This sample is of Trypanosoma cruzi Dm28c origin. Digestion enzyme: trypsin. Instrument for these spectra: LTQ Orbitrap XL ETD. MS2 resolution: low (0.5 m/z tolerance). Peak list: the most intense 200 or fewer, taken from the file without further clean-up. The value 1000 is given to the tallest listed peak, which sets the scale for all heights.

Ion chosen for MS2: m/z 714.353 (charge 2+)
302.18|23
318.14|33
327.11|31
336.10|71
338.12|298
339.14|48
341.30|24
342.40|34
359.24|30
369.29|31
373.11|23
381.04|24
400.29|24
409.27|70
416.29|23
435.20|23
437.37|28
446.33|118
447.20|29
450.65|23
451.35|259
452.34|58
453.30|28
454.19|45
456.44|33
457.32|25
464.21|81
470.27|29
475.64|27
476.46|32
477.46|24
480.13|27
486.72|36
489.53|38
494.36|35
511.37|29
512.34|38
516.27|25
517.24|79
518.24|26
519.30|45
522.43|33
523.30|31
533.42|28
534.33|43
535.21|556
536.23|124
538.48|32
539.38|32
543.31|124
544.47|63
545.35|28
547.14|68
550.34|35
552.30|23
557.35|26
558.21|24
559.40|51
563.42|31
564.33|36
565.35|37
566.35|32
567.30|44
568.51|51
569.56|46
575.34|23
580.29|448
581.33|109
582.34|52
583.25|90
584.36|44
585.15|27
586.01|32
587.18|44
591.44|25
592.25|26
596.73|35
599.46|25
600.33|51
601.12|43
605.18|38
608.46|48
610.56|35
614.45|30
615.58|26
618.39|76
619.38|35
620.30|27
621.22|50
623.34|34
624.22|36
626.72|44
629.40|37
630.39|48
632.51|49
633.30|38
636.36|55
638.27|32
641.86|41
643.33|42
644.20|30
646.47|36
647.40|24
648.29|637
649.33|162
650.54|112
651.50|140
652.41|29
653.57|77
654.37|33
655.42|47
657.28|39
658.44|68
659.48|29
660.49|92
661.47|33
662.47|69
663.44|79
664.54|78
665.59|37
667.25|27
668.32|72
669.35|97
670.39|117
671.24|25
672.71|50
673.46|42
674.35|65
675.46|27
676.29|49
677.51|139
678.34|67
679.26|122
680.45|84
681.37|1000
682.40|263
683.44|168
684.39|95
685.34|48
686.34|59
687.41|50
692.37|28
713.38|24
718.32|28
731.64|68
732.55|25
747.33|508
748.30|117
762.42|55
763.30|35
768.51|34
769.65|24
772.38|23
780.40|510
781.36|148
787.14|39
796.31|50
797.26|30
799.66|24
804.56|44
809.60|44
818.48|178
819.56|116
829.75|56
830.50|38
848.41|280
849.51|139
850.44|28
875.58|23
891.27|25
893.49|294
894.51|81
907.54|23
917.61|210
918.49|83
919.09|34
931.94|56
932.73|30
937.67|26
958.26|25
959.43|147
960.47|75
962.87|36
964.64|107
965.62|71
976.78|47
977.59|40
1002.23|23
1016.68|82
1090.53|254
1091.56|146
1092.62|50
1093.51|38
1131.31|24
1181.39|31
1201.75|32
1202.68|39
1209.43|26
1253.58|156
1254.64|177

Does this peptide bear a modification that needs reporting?
Modified: yes (formylation on the N-terminus and carbamidomethylation on C2).

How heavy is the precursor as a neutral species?
By the relation M = (m/z − 1.00728) × 2, M is 1426.691 Da.

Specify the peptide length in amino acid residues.
Residues: 11.

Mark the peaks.
y2	338.12
y3	451.35
y4	580.29
y5	681.37
y6	780.40
y7	893.49
y8	964.64
b2	336.10
b3	464.21
b4	535.21
b5	648.29
b6	747.33
b7	848.41
b9	1090.53
b10	1253.58
y6-H2O	762.42
b8-H2O	959.43
y3 isotope	452.34
b4 isotope	536.23
y4 isotope	581.33
b5 isotope	649.33
y5 isotope	682.40
b6 isotope	748.30
y6 isotope	781.36
b7 isotope	849.51
y7 isotope	894.51
y8 isotope	965.62
b9 isotope	1091.56

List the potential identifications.
[Formyl]-FC[Carbamidomethyl]QALVTELYR - fairly high, 90%